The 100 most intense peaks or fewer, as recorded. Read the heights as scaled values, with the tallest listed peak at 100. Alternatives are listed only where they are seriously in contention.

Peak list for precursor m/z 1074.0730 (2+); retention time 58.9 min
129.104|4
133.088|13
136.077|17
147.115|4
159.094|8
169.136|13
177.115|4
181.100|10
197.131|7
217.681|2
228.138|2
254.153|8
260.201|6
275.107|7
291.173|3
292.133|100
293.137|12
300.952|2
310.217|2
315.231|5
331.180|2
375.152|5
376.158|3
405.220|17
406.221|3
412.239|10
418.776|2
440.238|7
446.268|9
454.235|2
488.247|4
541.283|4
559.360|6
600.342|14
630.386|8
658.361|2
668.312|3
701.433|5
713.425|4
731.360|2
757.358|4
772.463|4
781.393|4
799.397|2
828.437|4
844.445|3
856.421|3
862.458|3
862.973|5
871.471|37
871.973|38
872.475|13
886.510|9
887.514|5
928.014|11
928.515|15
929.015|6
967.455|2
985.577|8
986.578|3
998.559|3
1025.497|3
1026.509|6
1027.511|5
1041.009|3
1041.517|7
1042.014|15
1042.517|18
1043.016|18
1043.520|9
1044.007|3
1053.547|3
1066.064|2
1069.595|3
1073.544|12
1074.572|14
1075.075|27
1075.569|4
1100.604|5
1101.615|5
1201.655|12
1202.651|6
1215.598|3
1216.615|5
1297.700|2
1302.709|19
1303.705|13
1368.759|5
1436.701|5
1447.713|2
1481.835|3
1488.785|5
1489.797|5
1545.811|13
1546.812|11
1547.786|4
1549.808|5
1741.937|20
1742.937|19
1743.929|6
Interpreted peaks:
ion	m/z
y1	147.115
y2	260.201
y4	446.268
y5	559.360
y6	630.386
y7	701.433
y8	772.463
y9	886.510
y10	985.577
y11	1100.604
y12	1201.655
y13	1302.709
y14	1488.785
y15	1545.811
y17	1741.937
y17++	871.471
y18++	928.014
b2	292.133
b3	405.220
b6	658.361
b7	844.445
y1-H2O	129.104
y17-H2O++	862.458
b2-NH3	275.107
internal PV-CO	169.136
internal PV	197.131
internal PVG	254.153
internal IPV	310.217
internal PVGW	440.238
internal PVGWT	541.283
imm. Y	136.077
imm. W	159.094
b2 isotope	293.137
b3 isotope	406.221
y17++ isotope	871.973
y17++ 2nd isotope	872.475
y9 isotope	887.514
y18++ isotope	928.515
y18++ 2nd isotope	929.015
y10 isotope	986.578
y11 isotope	1101.615
y12 isotope	1202.651
y13 isotope	1303.705
y14 isotope	1489.797
y15 isotope	1546.812
y17 isotope	1742.937
y17 2nd isotope	1743.929
Rank 1: YQIPVGWTTDVNAAALGEIK picked at isotope +1 0.90
Modified residues: none; Theoretical neutral mass: 2145.1106 Da; Backbone bonds with an ion: 16 of 19; Neutral mass: 2146.131 Da (M+1 peak)

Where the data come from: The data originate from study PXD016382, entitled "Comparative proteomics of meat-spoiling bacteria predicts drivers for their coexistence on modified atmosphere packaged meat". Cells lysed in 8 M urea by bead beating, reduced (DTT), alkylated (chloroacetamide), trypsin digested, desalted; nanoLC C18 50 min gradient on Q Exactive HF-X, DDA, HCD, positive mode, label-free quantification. Recorded for this sample: material: bacterial cells; medium: meat simulation medium; time: exponential growth phase. enzyme=trypsin. Fragment spectra were generated by HCD and measured on Q Exactive HF-X.